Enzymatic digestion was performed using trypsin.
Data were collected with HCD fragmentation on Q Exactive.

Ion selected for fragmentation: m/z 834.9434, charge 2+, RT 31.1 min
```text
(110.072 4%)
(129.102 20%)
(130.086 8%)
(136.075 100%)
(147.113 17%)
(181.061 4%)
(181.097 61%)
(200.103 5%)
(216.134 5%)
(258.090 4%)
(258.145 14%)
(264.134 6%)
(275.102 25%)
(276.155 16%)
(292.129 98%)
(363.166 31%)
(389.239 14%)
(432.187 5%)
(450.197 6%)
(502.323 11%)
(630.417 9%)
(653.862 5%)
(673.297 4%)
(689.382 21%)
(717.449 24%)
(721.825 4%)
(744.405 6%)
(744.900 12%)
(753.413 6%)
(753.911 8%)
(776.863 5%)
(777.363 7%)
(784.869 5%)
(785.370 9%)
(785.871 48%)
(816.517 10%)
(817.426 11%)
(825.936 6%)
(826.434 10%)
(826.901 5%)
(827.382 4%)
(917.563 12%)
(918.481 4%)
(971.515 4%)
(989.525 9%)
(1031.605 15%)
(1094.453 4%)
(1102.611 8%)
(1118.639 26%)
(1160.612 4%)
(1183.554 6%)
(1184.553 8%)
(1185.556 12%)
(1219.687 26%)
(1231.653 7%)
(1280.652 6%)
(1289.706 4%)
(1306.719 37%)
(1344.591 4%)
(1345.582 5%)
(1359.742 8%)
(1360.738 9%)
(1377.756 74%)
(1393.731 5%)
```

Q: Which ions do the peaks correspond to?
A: y1 at 147.11 | y2 at 276.16 | y3 at 389.24 | y4 at 502.32 | y5 at 630.42 | y6 at 717.45 | y7 at 816.52 | y8 at 917.56 | y9 at 1031.61 | y10 at 1118.64 | y11 at 1219.69 | y12 at 1306.72 | y12^2+ at 653.86 | y13 at 1377.76 | y13^2+ at 689.38 | y14^2+ at 753.41 | b2 at 292.13 | b3 at 363.17 | b4 at 450.20 | b12 at 1280.65 | b13 at 1393.73 | y1-H2O at 129.10 | y1-NH3 at 130.09 | y2-H2O at 258.15 | y13-H2O at 1359.74 | y13-NH3 at 1360.74 | y14-H2O^2+ at 744.41 | y14-NH3^2+ at 744.90 | b2-NH3 at 275.10 | b4-H2O at 432.19 | a2 at 264.13 | precursor-H2O^2+ at 825.94 | precursor-NH3^2+ at 826.43 | internal QA at 200.10 | internal SK at 216.13 | imm. Y at 136.08 | y14^2+ M+1 at 753.91

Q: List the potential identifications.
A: YQASTSNTVSKLLEK, 0.99

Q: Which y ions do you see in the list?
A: y1, y2, y3, y4, y5, y6, y7, y8, y9, y10, y11, y12, y13 and y14.

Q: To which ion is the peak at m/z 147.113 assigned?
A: m/z 147.113 = y1; the last residue (K), charge 1+.